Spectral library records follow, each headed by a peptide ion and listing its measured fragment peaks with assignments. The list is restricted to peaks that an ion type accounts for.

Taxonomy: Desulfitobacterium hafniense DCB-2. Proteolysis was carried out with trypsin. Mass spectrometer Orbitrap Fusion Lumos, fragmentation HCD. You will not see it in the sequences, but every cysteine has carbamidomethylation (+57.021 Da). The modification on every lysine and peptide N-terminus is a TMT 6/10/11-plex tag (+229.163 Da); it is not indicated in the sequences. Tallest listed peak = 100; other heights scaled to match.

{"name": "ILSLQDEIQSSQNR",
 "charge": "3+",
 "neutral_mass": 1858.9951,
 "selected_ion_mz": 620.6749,
 "peaks": [[101.071, 23.3, "imm Q"], [102.055, 32.9, "imm E"], [230.171, 79.5, "whole tag"], [343.256, 30.5, "b1"], [456.341, 36.8, "b2"], [504.255, 24.4, "y4"], [525.363, 36.7, "b3-H2O"], [543.373, 100.0, "b3"], [591.287, 71.6, "y5"], [638.447, 19.6, "b4-H2O"], [656.458, 49.3, "b4"], [701.336, 17.6, "y6-H2O"], [702.321, 25.2, "y6-NH3"], [719.346, 82.6, "y6"], [784.517, 24.3, "b5"], [832.431, 32.4, "y7"], [899.545, 61.7, "b6"], [1028.588, 48.0, "b7"]]}
Chance of being right: 0.99